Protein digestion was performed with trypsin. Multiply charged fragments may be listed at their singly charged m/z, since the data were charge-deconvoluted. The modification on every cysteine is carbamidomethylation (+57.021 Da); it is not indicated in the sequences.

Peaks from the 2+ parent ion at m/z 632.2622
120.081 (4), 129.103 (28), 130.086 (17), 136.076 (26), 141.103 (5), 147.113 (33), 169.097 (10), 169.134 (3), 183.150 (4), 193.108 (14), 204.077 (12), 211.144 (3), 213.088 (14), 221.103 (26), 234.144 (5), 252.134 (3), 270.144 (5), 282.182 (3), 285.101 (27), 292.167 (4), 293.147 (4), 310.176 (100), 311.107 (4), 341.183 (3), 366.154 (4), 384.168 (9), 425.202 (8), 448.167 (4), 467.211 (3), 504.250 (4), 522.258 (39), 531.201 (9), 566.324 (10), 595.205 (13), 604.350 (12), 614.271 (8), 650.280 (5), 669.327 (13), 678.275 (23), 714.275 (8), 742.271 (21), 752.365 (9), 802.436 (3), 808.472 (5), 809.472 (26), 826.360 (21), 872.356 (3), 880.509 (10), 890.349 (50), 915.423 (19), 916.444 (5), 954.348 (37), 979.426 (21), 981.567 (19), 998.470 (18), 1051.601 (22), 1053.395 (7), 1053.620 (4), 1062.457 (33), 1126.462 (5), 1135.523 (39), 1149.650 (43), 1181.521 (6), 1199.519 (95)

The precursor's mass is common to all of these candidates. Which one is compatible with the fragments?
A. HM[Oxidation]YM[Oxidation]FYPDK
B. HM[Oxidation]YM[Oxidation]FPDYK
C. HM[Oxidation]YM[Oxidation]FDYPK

B; HM[Oxidation]YM[Oxidation]FPDYK.

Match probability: 0.99
Fragment assignments: {"120.081": "F immonium", "129.103": "y1-H2O", "130.086": "y1-NH3", "136.076": "Y immonium", "147.113": "y1", "221.103": "b2-CH4SO", "285.101": "b2", "292.167": "y2-H2O", "293.147": "y2-NH3", "310.176": "y2", "384.168": "b3-CH4SO", "425.202": "y3", "448.167": "b3", "504.250": "y4-H2O", "522.258": "y4", "531.201": "b4-CH4SO", "595.205": "b4", "669.327": "y5", "678.275": "b5-CH4SO", "714.275": "a5", "742.271": "b5", "752.365": "y6-CH4SO", "890.349": "b7-CH4SO", "915.423": "y7-CH4SO", "954.348": "b7", "979.426": "y7", "1062.457": "y8-CH4SO", "1126.462": "y8"}